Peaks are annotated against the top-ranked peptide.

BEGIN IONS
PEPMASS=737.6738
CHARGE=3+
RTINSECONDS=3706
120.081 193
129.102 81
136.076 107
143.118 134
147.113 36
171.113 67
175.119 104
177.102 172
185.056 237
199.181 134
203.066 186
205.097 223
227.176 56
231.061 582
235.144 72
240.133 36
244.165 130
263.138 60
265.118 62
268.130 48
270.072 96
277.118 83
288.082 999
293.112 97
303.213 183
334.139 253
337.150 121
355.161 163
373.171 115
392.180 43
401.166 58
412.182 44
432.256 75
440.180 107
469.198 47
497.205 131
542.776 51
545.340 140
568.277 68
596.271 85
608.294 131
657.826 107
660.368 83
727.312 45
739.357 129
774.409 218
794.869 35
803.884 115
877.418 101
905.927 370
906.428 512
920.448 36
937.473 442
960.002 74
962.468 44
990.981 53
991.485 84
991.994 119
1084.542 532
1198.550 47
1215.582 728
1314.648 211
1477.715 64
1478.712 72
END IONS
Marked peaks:
  288.082 b3
  1215.582 y9
  231.061 b2
  1084.542 y8
  906.428 y14^2 13C
  937.473 y7
  905.927 y14^2
  334.139 int. GFE
  205.097 int. GF
  774.409 y6
  1314.648 y10
  120.081 imm F
  203.066 a2
  303.213 y2
  177.102 int. GF-28
  545.340 y4
  143.118 int. GL-28
  608.294 y9^2
  497.205 int. GFEY
  739.357 y11^2
  991.994 y16^2 13C2
  373.171 a4
  803.884 y12^2
  440.180 b5-18
  136.076 imm Y
  657.826 y10^2
  175.119 y1
  877.418 y13^2
  293.112 int. EY
  270.072 b3-18
  991.485 y16^2 13C
  277.118 int. FE
  660.368 y5
  432.256 y3
  1478.712 y11 13C
  235.144 int. YV-28
  171.113 int. GL
  1477.715 y11
  265.118 int. EY-28
  263.138 int. YV
  401.166 b4
  990.981 y16^2
  542.776 y8^2
  1198.550 y9-17
  962.468 y15^2
  392.180 int. EYV
  920.448 y7-17
  794.869 y12-18^2
Best candidate: DDGLGFEYVMFYNDIEKR
P(correct): 99%
PTMs: none | Formula: C100H143N23O32S | Cleavages seen: 16 of 17

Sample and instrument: Species sampled: Homo sapiens. Fragmentation: HCD.